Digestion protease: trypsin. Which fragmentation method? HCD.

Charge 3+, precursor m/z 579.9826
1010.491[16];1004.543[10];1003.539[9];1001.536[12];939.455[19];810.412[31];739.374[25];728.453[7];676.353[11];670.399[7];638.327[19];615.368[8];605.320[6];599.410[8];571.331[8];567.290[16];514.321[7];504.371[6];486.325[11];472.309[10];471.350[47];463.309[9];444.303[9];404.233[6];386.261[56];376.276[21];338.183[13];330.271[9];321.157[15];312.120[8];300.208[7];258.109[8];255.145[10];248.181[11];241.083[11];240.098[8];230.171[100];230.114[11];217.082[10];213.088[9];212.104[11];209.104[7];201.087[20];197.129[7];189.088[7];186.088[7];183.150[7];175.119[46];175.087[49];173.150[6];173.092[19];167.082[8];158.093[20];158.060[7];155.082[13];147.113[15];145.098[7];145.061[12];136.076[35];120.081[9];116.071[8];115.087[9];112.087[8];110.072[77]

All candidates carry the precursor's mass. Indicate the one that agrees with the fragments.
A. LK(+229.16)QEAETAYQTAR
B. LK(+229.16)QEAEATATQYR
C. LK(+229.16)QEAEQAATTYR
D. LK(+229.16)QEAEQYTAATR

Option B, LK(+229.16)QEAEATATQYR. Series b and y, matched ions: 9 for A, 12 for B, 9 for C and 8 for D.

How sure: 99%
Peaks accounted for:
cleaved tag 230.171
b2 471.350
y1 175.119
Imm-Y 136.076
y7 810.412
y6 739.374
y1-NH3 158.093
y5 638.327
y8 939.455
y4 567.290
y9 1010.491
y2-NH3 321.157
y2 338.183
Imm-R-NH3 112.087
int. K(+229.16)QE 615.368
b3 599.410
b4 728.453
b3++ 300.208